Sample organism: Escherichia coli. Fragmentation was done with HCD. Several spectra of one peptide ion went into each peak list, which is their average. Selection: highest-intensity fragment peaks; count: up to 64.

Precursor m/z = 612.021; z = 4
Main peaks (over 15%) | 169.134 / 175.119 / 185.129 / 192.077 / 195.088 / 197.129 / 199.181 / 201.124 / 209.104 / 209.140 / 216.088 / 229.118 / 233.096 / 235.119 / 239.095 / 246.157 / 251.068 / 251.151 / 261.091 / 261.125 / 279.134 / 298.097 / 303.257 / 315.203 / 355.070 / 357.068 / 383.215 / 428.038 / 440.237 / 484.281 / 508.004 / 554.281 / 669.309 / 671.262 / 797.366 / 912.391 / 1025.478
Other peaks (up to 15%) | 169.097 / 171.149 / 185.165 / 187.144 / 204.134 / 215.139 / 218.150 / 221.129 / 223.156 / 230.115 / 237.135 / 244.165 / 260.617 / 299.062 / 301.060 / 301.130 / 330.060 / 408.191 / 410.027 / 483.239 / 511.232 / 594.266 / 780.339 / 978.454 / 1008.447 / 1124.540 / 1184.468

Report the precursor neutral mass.
2444.055 Da, i.e. (m/z − 1.00728) × 4.

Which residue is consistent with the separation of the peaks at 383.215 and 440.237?
Observed 57.022, residue mass 57.021, matched to glycine (G).

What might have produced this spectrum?
MELHC[Carbamidomethyl]PQC[Carbamidomethyl]QHVLDQDNGHAR
Assignment confidence: 99%

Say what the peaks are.
| m/z | ion |
|---|---|
| 175.119 | y1 |
| 233.096 | a2 |
| 246.157 | y2 |
| 261.091 | b2 |
| 383.215 | y3 |
| 440.237 | y4 |
| 483.239 | a4 |
| 511.232 | b4 |
| 554.281 | y5 |
| 669.309 | y6 |
| 671.262 | b5 |
| 780.339 | y7-NH3 |
| 797.366 | y7 |
| 912.391 | y8 |
| 1008.447 | y9-NH3 |
| 1025.478 | y9 |
| 1124.540 | y10 |
| 1184.468 | b9 |

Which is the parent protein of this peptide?
Uncharacterized protein YfgJ (yfgJ, P76575), residues 1 to 20.

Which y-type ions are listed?
y1, y2, y3, y4, y5, y6, y7, y8, y9 and y10.

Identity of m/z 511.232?
m/z 511.232 = b4; the first 4 residues (MELH), charge 1+.

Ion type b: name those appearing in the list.
b2, b4, b5 and b9.